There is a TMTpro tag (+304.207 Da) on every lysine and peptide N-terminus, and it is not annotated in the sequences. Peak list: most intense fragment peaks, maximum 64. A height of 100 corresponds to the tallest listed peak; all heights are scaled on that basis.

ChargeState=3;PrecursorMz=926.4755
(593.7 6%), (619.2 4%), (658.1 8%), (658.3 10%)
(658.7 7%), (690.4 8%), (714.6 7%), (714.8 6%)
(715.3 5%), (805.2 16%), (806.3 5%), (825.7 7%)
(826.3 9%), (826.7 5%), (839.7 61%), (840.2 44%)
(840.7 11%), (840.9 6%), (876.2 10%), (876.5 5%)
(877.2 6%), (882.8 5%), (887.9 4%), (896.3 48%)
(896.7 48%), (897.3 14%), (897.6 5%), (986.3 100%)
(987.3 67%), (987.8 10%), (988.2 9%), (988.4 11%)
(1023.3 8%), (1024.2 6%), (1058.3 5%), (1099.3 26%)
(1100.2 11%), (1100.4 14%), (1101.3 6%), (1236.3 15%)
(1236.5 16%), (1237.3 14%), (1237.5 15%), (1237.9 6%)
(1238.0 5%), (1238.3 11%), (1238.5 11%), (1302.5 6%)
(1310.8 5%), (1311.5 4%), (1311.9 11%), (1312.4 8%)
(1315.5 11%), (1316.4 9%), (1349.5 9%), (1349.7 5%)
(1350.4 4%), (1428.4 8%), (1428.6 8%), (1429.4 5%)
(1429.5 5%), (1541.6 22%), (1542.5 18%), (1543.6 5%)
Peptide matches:
- EQQN[Deamidated]AFYEILHLPNLTEEQR (prob. 90%)
PTMs: deamidation on N4
Chemical formula: C117[13C]7H190N30[15N]2O40
Order not fixed by the main ion series: E1-N4, Y7-E8, P13-L15, T16-E18, Q19-R20
Explained peaks: 986.3 y8, 1099.3 y9, 1236.5 y10, 619.2 y10^2, 1349.5 y11, 805.2 b4, 876.2 b5, 1023.3 b6, 1315.5 b8, 1428.4 b9, 1541.6 b10, 839.7 b11^2, 896.3 b12^2, 1058.3 b15^2, 1237.9 b18^2, 658.3 y16^3 or b8^2, 806.3 b4 isotope, 987.3 y8 isotope, 1024.2 b6 isotope, 1100.2 y9 isotope, 1237.3 y10 isotope, 1316.4 b8 isotope, 1542.5 b10 isotope

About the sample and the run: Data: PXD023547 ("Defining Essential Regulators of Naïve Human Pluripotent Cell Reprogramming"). The sample was taken from Homo sapiens. Dual cross-linking (DSG, formaldehyde), feeder depletion, nuclear chromatin sonication, anti-PCGF3+5 immunoprecipitation, on-bead trypsin digestion, TMT 16-plex labelling (qPLEX-RIME), Orbitrap Fusion Lumos LC-MS/MS; processed in Proteome Discoverer. Conditions of this sample: material: pluripotent stem cell chromatin; extract: anti-PCGF3+5 chromatin immunoprecipitation (RIME). The proteins were cleaved with trypsin. Precursors were fragmented using CID; instrument: Orbitrap Fusion Lumos. Low-resolution MS/MS; allow 0.5 m/z on fragment masses.